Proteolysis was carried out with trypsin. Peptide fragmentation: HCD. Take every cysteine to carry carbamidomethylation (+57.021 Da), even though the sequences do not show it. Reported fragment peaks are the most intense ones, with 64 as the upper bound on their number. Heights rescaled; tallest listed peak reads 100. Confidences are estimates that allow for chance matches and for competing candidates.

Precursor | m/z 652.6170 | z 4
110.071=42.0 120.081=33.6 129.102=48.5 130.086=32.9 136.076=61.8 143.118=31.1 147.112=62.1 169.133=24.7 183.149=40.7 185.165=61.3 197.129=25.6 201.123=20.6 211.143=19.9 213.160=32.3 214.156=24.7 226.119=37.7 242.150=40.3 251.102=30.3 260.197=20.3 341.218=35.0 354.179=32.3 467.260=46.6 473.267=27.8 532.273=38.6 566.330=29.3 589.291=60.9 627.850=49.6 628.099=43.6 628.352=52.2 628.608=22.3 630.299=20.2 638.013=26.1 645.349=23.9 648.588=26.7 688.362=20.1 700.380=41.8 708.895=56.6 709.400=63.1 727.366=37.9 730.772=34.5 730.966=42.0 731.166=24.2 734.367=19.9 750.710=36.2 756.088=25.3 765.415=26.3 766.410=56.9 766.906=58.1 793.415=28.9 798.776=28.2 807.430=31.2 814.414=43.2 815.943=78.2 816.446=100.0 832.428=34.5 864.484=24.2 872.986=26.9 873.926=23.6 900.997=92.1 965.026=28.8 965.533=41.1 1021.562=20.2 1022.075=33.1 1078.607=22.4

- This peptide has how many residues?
  22 residues long.

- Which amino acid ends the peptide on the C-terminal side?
  It is lysine (K).

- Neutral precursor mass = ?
  By the relation M = (m/z − 1.00728) × 4, M is 2606.439 Da.

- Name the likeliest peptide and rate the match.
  {"VPQQILQGLVDVRIPHNSFYRK": 0.99}

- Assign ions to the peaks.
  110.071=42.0 [imm(H)] 120.081=33.6 [imm(F)] 129.102=48.5 [y1-18] 130.086=32.9 [y1-17] 136.076=61.8 [imm(Y)] 143.118=31.1 [unknown] 147.112=62.1 [y1] 169.133=24.7 [a2] 183.149=40.7 [unknown] 185.165=61.3 [unknown] 197.129=25.6 [b2] 201.123=20.6 [unknown] 211.143=19.9 [unknown] 213.160=32.3 [unknown] 214.156=24.7 [unknown] 226.119=37.7 [unknown] 242.150=40.3 [unknown] 251.102=30.3 [unknown] 260.197=20.3 [unknown] 341.218=35.0 [unknown] 354.179=32.3 [PQQ internal] 467.260=46.6 [PQQI internal] 473.267=27.8 [unknown] 532.273=38.6 [unknown] 566.330=29.3 [b5] 589.291=60.9 [unknown] 627.850=49.6 [y21^4] 628.099=43.6 [y21^4 isotope] 628.352=52.2 [y21^4 2nd isotope] 628.608=22.3 [y21^4 3rd isotope] 630.299=20.2 [unknown] 638.013=26.1 [unknown] 645.349=23.9 [unknown] 648.588=26.7 [unknown] 688.362=20.1 [unknown] 700.380=41.8 [y5] 708.895=56.6 [y11^2] 709.400=63.1 [y11^2 isotope] 727.366=37.9 [unknown] 730.772=34.5 [unknown] 730.966=42.0 [unknown] 731.166=24.2 [unknown] 734.367=19.9 [unknown] 750.710=36.2 [unknown] 756.088=25.3 [unknown] 765.415=26.3 [unknown] 766.410=56.9 [y12^2] 766.906=58.1 [y12^2 isotope] 793.415=28.9 [unknown] 798.776=28.2 [unknown] 807.430=31.2 [y13-17^2] 814.414=43.2 [y6] 815.943=78.2 [y13^2] 816.446=100.0 [y13^2 isotope] 832.428=34.5 [unknown] 864.484=24.2 [unknown] 872.986=26.9 [unknown] 873.926=23.6 [unknown] 900.997=92.1 [y15^2] 965.026=28.8 [y16^2] 965.533=41.1 [y16^2 isotope] 1021.562=20.2 [y17^2] 1022.075=33.1 [unknown] 1078.607=22.4 [unknown]